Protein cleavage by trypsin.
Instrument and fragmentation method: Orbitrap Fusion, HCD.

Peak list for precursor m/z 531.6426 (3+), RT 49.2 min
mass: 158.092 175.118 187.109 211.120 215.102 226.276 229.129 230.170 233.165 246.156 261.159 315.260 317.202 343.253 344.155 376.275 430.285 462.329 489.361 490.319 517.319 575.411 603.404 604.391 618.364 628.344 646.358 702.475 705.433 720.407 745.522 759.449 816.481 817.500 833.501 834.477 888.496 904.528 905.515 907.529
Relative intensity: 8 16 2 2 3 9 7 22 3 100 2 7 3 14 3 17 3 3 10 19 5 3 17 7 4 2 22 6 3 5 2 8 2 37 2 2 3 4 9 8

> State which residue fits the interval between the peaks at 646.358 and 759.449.
The interval measures 113.091 and matches leucine or isoleucine (L/I), residue mass 113.084.

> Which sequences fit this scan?
(+229.16)-SLSELETDIK(+229.16) [confident]

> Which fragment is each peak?
230.170: intact tag, 317.202: b(1), 376.275: y(1), 430.285: b(2), 489.361: y(2), 517.319: b(3), 604.391: y(3), 618.364: a(4), 628.344: b(4)-H2O, 646.358: b(4), 705.433: y(4), 759.449: b(5), 816.481: y(5)-H2O, 834.477: y(5), 888.496: b(6)

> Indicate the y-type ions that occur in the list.
y1, y2, y3, y4 and y5.

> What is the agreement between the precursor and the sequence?
theoretical_mz=531.6431; error=-0.9 ppm.